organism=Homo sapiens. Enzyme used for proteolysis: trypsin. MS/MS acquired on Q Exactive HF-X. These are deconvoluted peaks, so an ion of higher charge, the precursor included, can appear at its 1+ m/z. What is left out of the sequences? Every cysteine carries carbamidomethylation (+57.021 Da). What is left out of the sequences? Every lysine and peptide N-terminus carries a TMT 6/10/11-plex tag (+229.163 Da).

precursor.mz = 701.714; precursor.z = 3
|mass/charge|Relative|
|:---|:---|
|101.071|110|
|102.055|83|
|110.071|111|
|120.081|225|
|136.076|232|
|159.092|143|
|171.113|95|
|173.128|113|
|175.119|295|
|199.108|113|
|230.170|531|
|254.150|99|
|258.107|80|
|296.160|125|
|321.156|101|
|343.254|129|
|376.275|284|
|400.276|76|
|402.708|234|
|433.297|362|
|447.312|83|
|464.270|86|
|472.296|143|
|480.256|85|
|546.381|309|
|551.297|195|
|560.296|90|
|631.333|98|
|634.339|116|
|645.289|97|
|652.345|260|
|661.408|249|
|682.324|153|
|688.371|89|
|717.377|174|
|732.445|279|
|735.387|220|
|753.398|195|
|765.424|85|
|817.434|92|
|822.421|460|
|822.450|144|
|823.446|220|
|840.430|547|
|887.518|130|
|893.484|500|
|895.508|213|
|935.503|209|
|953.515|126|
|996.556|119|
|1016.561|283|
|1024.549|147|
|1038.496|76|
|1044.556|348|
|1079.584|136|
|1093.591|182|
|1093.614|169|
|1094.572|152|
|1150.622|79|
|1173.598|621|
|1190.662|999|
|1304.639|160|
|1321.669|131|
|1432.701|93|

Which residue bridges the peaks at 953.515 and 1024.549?
gap=71.034; residue=alanine (A); residue mass=71.037

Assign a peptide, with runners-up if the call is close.
AYSTTSIASVAGLTAAAYR
Confidence: firm
Alternative assignments: none close

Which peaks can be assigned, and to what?
Y immonium at 136.076 | y1 at 175.119 | cleaved tag at 230.170 | y2-NH3 at 321.156 | b2 at 464.270 | y4 at 480.256 | b3 at 551.297 | b4-H2O at 634.339 | b4 at 652.345 | b5-H2O at 735.387 | b5 at 753.398 | y7 at 765.424 | b6-H2O at 822.421 | y8 at 822.450 | b6 at 840.430 | y9 at 893.484 | b7-H2O at 935.503 | b7 at 953.515 | a8 at 996.556 | b8 at 1024.549 | y11 at 1079.584 | y12 at 1150.622

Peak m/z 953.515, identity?
The annotation at m/z 953.515 is b7, which stands for the first 7 residues (AYSTTSI), charge 1+.

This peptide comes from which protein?
NADH dehydrogenase [ubiquinone] 1 alpha subcomplex subunit 11 (NDUFA11, Q86Y39), residues 22 to 40.

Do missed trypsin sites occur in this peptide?
Zero.

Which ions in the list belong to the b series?
b2, b3, b4, b5, b6, b7 and b8.